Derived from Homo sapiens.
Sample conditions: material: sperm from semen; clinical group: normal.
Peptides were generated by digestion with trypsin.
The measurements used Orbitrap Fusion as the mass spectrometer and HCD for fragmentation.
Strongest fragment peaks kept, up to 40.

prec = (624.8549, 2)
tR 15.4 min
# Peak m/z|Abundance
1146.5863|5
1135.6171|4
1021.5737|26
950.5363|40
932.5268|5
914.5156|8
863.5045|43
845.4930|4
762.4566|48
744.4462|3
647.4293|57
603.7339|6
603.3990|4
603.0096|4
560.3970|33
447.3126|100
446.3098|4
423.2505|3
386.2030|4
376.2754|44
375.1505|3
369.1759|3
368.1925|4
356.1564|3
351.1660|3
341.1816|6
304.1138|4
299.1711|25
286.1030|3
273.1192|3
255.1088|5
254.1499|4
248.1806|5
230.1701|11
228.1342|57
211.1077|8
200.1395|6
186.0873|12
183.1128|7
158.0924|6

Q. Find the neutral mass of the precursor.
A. A neutral mass of 1247.695 Da follows from (m/z − 1.00728) × 2.

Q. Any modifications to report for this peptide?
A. Yes. To report: a TMT 6/10/11-plex tag on K10.

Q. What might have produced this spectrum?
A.
1) INASTDSLAK[+229.1629] - 0.99

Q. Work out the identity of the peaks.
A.
447.31: y2
647.43: y4
228.13: b2
762.46: y5
376.28: y1
863.50: y6
950.54: y7
560.40: y3
1021.57: y8
299.17: b3
186.09: NA internal
230.17: tag ion
211.11: b2-NH3
158.09: NA-CO internal
200.14: a2
932.53: y7-H2O
255.11: NAS-H2O internal
368.19: b4-H2O
845.49: y6-H2O
304.11: STD internal
386.20: b4
1135.62: y9
744.45: y5-H2O
286.10: STD-H2O internal
369.18: b4-NH3
375.15: ASTD internal
423.25: y6-H2O++
273.12: NAS internal

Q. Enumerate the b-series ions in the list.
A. b2, b3 and b4.

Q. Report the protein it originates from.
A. A-kinase anchor protein 4 (AKAP4, Q5JQC9), residues 533 to 542.

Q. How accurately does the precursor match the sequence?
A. Calculated m/z: 624.8535; error: +2.3 ppm.

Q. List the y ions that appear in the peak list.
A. y1, y2, y3, y4, y5, y6, y7, y8 and y9.